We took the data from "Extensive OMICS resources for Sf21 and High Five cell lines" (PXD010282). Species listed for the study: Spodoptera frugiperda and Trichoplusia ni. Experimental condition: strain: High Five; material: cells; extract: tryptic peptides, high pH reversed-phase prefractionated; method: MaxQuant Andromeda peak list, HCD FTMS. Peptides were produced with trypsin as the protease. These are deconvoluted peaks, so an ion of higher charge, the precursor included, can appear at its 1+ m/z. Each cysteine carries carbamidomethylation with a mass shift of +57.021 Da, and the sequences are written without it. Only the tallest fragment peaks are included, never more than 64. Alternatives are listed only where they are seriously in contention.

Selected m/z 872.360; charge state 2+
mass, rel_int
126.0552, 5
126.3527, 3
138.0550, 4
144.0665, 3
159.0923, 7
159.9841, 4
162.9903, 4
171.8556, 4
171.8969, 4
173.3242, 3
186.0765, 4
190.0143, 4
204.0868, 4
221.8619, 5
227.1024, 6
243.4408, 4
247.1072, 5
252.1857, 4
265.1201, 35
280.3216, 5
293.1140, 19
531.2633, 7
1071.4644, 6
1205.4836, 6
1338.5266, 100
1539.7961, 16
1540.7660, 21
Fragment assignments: 1338.5266 -> y10, 293.1140 -> b2 +EY, 265.1201 -> a2, 227.1024 -> PE internal, 159.0923 -> imm(W)
Match: EYLPEQDRDYWDD (possible)
Neutral mass: 1742.705 Da